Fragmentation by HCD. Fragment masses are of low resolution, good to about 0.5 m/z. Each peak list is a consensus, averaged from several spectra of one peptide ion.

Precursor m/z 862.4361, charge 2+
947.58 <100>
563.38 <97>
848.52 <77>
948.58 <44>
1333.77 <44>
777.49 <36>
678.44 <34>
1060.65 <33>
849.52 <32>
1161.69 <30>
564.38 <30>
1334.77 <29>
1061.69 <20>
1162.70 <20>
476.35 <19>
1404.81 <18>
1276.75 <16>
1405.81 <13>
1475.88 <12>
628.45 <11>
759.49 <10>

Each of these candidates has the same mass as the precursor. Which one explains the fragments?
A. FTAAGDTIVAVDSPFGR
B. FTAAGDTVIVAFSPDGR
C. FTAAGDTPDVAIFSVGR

FTAAGDTIVAVDSPFGR, labeled A. Matches (b and y ions) = 12 for A, 9 for B and 9 for C.

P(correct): 0.99
Annotated peaks: 476.35 -> y4, 563.38 -> y5 or b6, 678.44 -> y6, 759.49 -> b8-H2O or y7-H2O, 777.49 -> y7 or b8, 848.52 -> y8, 849.52 -> y8 M+1, 947.58 -> y9, 948.58 -> y9 M+1, 1060.65 -> y10, 1061.69 -> y10 M+1, 1161.69 -> y11, 1162.70 -> y11 M+1, 1276.75 -> y12, 1333.77 -> y13, 1334.77 -> y13 M+1, 1404.81 -> y14, 1405.81 -> y14 M+1, 1475.88 -> y15